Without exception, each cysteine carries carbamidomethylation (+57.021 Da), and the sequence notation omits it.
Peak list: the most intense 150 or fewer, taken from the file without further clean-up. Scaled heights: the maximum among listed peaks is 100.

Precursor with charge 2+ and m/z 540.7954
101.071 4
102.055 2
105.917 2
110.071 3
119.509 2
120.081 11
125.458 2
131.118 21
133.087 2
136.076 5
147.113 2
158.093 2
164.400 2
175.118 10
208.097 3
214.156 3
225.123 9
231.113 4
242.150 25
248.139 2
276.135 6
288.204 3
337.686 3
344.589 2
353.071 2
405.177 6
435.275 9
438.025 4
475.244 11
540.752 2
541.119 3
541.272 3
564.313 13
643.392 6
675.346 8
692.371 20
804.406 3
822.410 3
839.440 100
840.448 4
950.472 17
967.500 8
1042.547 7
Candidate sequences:
1. LQFQEFLR, 99%
Mods: none
Chemical formula: C51H77N13O13
Error: -0.1 ppm
Explained intensity: 78%
Bond coverage: 7 of 7
Observed mass: 1079.576 Da
Annotation:
y_1	175.118
y_2	288.204
y_3	435.275
y_4	564.313
y_5	692.371
y_6	839.440
y_7	967.500
b_2	242.150
y_1-NH3	158.093
y_5-NH3	675.346
y_5-H2O++	337.686
y_6-NH3	822.410
y_7-NH3	950.472
y_7-H2O++	475.244
b_2-NH3	225.123
a_2	214.156
int QF-CO	248.139
int QF	276.135
int FQE	405.177
immonium Q	101.071
immonium E	102.055
immonium F	120.081
y_6 13C	840.448

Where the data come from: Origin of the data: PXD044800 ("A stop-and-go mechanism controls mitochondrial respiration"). The sample comes from Saccharomyces cerevisiae. Conditions of this sample: material: mitochondria. Digestion enzyme: trypsin. Data acquired on Orbitrap Exploris 480.